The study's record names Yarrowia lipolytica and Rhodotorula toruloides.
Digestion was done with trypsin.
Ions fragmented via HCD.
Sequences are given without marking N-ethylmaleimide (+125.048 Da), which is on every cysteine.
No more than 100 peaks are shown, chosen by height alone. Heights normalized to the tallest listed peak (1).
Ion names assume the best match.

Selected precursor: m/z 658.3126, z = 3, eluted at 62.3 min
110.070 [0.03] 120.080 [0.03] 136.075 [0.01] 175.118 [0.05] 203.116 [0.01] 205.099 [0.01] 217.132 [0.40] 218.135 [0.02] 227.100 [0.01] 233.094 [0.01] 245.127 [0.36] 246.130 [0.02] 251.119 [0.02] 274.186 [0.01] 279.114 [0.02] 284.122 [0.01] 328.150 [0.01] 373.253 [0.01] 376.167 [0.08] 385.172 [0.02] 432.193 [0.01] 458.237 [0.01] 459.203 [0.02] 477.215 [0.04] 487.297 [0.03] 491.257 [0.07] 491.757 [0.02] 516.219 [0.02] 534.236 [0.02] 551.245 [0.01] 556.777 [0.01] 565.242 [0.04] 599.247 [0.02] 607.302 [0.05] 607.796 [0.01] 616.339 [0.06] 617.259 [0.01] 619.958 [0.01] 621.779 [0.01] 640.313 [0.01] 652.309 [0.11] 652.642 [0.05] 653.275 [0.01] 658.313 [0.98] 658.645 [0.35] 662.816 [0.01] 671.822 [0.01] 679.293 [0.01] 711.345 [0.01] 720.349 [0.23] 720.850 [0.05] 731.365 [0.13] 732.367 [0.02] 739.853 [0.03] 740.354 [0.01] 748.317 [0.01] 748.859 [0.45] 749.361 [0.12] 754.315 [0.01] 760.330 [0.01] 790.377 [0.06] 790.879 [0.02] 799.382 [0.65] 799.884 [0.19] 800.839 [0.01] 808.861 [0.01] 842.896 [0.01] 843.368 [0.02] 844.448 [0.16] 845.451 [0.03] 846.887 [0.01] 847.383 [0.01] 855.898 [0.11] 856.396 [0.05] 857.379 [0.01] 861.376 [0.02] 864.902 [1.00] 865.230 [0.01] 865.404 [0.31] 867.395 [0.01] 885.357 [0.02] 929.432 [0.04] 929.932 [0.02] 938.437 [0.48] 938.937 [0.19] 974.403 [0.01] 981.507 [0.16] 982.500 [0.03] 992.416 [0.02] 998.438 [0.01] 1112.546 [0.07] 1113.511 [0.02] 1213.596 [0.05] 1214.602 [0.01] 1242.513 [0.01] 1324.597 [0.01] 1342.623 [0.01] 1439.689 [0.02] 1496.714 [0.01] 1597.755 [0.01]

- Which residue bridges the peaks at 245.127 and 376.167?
  Gap of 131.040 observed, consistent with residue mass 131.040 for methionine (M).

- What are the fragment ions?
  864.902,y15^2
658.313,prec^3
799.382,y14^2
938.437,y16^2
748.859,y13^2
217.132,a2
245.127,b2
658.645,prec^3 isotope
865.404,y15^2 isotope
720.349,y12^2
799.884,y14^2 isotope
938.937,y16^2 isotope
981.507,y8
844.448,y7
731.365,y6
749.361,y13^2 isotope
652.309,prec-18^3
855.898,y15-18^2
376.167,b3
491.257,y8^2
1112.546,y9
616.339,y5
790.377,y14-18^2
720.850,y12^2 isotope
1213.596,y10
652.642,prec-18^3 isotope
175.118,y1
607.302,y10^2
856.396,y15-18^2 isotope
565.242,b10^2
929.432,y16-18^2
477.215,b4
110.070,imm(H)
120.080,imm(F)
487.297,y4
739.853,y13-18^2
845.451,y7 isotope
992.416,b9
790.879,y14-18^2 isotope
732.367,y6 isotope
459.203,b4-18
251.119,internal FM-28
929.932,y16-18^2 isotope
843.368,b8-18
534.236,b5
1439.689,y12
385.172,internal TGPE
491.757,y8^2 isotope
246.130,b2 isotope
218.135,a2 isotope
279.114,internal FM
861.376,b8
1496.714,y13
556.777,y9^2
740.354,y13-18^2 isotope
227.100,internal PE
274.186,y2
711.345,y12-18^2
621.779,b11^2
284.122,internal GPE
679.293,b12^2
1214.602,y10 isotope
671.822,y11^2
974.403,b9-18
1597.755,y14
760.330,b7
233.094,internal MT
328.150,internal PET
800.839,b14^2
662.816,y11-18^2
373.253,y3
205.099,internal MT-28

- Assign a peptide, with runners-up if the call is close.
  {"PFMTGPETMHLDENVVR": "almost certain"}

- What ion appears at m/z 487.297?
  The annotation at m/z 487.297 is y4, which stands for the last 4 residues (NVVR), charge 1+.

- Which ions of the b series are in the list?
  b2, b3, b4, b5, b7, b8, b9, b10, b11, b12 and b14.